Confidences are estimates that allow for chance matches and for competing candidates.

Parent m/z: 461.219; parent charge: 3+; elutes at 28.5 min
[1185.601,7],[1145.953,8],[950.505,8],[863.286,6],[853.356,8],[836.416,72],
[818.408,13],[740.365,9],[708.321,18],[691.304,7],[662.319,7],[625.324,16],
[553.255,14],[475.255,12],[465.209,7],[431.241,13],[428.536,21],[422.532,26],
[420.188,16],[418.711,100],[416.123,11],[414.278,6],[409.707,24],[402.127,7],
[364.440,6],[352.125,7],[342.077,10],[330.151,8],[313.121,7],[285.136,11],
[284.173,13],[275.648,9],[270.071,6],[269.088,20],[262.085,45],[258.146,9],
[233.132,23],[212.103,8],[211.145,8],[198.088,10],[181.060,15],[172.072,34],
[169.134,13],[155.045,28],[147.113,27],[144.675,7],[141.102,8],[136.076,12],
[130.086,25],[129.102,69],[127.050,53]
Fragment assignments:
m/z 147.113: y1
m/z 284.173: y2
m/z 431.241: y3
m/z 625.324: y5
m/z 836.416: y7
m/z 418.711: y7 2+
m/z 475.255: y8 2+
m/z 172.072: b2
m/z 129.102: y1-H2O
m/z 130.086: y1-NH3
m/z 155.045: b2-NH3
m/z 269.088: b3-NH3
m/z 416.123: b4-NH3
m/z 553.255: internal PNGHF
Peptide matches:
1. GNNM[Oxidation]IPNGHFHK 99%
PTMs: oxidation on M4 | Bond coverage: 7 of 11 | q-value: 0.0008 | Taxon: Trichoplusia ni | Precursor neutral mass: 1380.635 Da | Order not shown by the fragments: G1-N2, N3-M4, P6-N7, G8-H9

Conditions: The analysed material came from Trichoplusia ni. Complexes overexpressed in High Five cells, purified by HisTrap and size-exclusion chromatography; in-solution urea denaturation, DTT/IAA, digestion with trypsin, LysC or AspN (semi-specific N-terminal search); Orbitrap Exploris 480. Sample details: strain: High Five cells; material: purified recombinant human UBR4/KCMF1/CALM1 complex with copurified insect proteins; extract: HisTrap affinity and size-exclusion purification. Enzyme: trypsin. Instrument: Orbitrap Exploris 480, HCD.